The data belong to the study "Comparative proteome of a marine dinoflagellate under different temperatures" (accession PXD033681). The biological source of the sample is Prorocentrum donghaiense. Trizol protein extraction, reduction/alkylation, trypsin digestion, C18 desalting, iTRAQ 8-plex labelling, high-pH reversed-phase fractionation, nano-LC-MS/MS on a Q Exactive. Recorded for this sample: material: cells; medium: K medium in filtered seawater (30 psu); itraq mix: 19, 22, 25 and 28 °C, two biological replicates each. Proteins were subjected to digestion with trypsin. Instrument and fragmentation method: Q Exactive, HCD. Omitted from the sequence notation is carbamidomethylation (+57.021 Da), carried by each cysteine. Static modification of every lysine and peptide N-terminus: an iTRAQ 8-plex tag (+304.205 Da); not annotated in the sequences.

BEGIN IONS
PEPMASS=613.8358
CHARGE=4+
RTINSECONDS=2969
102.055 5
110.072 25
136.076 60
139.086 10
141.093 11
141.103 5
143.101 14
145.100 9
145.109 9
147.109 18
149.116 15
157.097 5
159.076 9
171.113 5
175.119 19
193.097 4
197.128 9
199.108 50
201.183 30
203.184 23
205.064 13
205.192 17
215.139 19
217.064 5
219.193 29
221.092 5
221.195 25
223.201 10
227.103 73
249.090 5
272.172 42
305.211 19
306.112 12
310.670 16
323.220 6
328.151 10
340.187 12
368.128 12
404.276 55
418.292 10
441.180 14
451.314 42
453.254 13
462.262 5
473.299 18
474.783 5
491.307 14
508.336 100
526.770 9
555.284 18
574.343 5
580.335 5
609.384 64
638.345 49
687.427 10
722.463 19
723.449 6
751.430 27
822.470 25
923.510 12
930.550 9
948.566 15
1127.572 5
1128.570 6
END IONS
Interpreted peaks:
508.336: y_2
227.103: internal PE
609.384: y_3
136.076: imm Y
404.276: b_1
199.108: internal TP
638.345: b_3
451.314: y_1
751.430: b_4
822.470: b_5
215.139: internal IT
722.463: y_4
305.211: tag ion
473.299: b_2-H2O
948.566: y_6
491.307: b_2
205.064: internal M(+15.99)G
923.510: b_6
340.187: internal PEI
687.427: b_4-CH4SO
197.128: internal IT-H2O
930.550: y_6-H2O
159.076: internal TG
1128.570: b_8 isotope
474.783: y_6++
249.090: internal TM(+15.99)
1127.572: b_8
102.055: imm E
171.113: internal TP-CO
221.092: internal GY
574.343: b_3-CH4SO
193.097: internal GY-CO
Candidates:
#1 VSM(+15.99)LATM(+15.99)GYITPEITGK, probability 0.65
#2 VSM(+15.99)LATM(+15.99)GYITPELTGK, probability 0.30
Leucine and isoleucine cannot be told apart here.
Neutral mass: 2451.314 Da